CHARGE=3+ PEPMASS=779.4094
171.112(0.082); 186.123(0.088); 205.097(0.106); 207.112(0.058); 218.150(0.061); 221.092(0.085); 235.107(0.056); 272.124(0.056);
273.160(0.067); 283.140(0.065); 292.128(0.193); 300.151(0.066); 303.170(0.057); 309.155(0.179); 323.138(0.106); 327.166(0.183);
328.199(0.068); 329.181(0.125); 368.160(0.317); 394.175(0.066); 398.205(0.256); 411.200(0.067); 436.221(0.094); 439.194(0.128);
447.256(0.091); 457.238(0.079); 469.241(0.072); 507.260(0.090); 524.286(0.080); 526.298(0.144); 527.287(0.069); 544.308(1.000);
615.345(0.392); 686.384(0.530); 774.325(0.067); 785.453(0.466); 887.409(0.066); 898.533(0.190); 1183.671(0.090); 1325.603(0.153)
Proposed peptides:
- FGYALDSDGKVGDIIVAAPTQAK - very strong
Elemental formula: C105H166N26O34 | Calculated mass: 2335.2060 Da | Precursor error: +0.2 ppm | Intensity explained: 84% | Bond coverage: 12 of 22 | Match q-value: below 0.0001 | Order taken from the database: F1-G2, L5-V11, G12-D13, T20-Q21, A22-K23
What each peak is: 171.112 = VA internal, 186.123 = GK internal, 205.097 = b2, 207.112 = YA-CO internal, 218.150 = y2, 221.092 = GY internal, 235.107 = YA internal, 272.124 = VGD internal, 292.128 = GYA internal, 309.155 = PTQ-H2O internal, 327.166 = PTQ internal, 328.199 = y3-H2O, 329.181 = y3-NH3, 368.160 = b3, 398.205 = APTQ internal, 411.200 = a4, 439.194 = b4, 447.256 = y4, 526.298 = y5-H2O, 527.287 = y5-NH3, 544.308 = y5, 615.345 = y6, 686.384 = y7, 785.453 = y8, 898.533 = y9, 1183.671 = y12, 1325.603 = b13

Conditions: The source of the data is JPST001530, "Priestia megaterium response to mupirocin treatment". The specimen is from Priestia megaterium NBRC 15308 = ATCC 14581. Experimental condition: strain: NBRC 15308 (ATCC 14581). Cleaved with trypsin. The instrument in this experiment was Q Exactive.